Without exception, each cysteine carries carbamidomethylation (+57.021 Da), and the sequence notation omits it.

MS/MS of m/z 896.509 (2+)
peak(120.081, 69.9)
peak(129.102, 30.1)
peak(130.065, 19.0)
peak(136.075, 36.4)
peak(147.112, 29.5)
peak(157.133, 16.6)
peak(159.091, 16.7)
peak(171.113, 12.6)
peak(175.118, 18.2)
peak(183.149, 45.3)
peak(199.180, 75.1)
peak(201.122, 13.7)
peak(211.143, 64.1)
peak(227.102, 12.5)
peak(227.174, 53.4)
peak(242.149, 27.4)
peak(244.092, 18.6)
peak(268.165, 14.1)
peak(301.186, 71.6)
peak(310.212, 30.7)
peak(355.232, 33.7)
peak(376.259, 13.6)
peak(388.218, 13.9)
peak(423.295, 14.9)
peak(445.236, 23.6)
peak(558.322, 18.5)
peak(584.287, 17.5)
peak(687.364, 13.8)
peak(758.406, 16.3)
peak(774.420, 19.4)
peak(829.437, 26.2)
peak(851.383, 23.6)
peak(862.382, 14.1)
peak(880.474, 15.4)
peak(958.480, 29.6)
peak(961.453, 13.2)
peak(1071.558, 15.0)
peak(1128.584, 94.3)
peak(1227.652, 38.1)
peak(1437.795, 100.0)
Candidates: {"LLQPLVGLEAAELGSPGK": 0.99}
Modifications: none; Cleavages seen: 14 of 17; Order not fixed by the main ion series: P4-L5, P16-G17
Peak labels:
* 147.112 = y1
* 301.186 = y3
* 388.218 = y4
* 445.236 = y5
* 558.322 = y6
* 687.364 = y7
* 758.406 = y8
* 829.437 = y9
* 958.480 = y10
* 1071.558 = y11
* 1128.584 = y12
* 1227.652 = y13
* 1437.795 = y15
* 227.174 = b2
* 355.232 = b3
* 129.102 = y1-H2O
* 774.420 = y16-H2O^2+
* 199.180 = a2
* 171.113 = int. GL
* 183.149 = int. PL-CO
* 211.143 = int. PL
* 242.149 = int. LQ
* 310.212 = int. PLV

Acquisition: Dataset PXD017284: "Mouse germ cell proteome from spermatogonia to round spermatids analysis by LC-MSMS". Species of origin: Mus musculus. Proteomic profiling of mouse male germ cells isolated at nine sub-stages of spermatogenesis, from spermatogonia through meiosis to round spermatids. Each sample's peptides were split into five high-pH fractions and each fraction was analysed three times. The sample: material: male germ cells; fraction: fraction 3. Protease for the digest: trypsin. For these measurements the instrument was Q Exactive HF and fragmentation was done by HCD.